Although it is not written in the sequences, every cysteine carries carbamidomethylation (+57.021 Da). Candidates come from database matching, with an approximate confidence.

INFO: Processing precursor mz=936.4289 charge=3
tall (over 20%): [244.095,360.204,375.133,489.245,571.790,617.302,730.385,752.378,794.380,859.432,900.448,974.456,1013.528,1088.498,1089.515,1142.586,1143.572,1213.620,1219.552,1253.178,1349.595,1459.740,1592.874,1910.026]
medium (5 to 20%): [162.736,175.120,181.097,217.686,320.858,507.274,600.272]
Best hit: ELRETVGDLEAMNEMNDELQENAR as its M+1 isotope, probability 90%
Formula: C112H184N34O46S2 | Matched intensity: 83% | Protein: Dynactin subunit 1 (DCTN1, Q14203) | Taxon: Homo sapiens | Observed mass: 2806.265 Da (M+1 peak) | Residues the ladder does not order: E1-D8, M12-E14, N22-A23
Interpreted peaks:
y5+	617.30
y9+	1088.50
y10+	1219.55
y4+	489.25
b8+	900.45
b10+	1142.59
y8+	974.46
y6+	730.39
b11+	1213.62
b10++	571.79
b9+	1013.53
y7+	859.43
b14++	794.38
internal NE	244.10
internal MNE	375.13
y3+	360.20
y5-NH3+	600.27
b9++	507.27
y1+	175.12

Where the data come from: Species sampled: Homo sapiens. Proteolytic enzyme: trypsin. Fragment ions were generated by HCD.